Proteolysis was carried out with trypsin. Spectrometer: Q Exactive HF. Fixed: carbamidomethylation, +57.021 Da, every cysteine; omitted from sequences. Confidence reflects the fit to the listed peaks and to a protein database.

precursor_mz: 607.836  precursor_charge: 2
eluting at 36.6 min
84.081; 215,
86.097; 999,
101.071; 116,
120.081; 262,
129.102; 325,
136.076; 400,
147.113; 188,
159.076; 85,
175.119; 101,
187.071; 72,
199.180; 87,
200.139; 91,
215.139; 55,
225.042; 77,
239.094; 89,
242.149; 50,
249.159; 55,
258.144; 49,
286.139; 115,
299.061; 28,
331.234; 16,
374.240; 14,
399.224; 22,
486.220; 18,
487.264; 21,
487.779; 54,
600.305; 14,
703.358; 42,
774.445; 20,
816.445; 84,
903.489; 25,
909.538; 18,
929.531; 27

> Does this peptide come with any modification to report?
None to report.

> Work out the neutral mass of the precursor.
It is 1213.657 Da, since (m/z − 1.00728) × 2 gives that value.

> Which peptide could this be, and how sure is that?
* ADVLIEDQIAK, probability 99%

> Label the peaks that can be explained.
84.081: Imm-K-NH3, 86.097: Imm-L/I, 101.071: Imm-Q, 129.102: y1-H2O, 147.113: y1, 159.076: a2, 187.071: b2, 200.139: y2-H2O, 242.149: int QI, 258.144: a3, 286.139: b3, 331.234: y3, 399.224: b4, 486.220: int IEDQ, 703.358: y6, 816.445: y7, 929.531: y8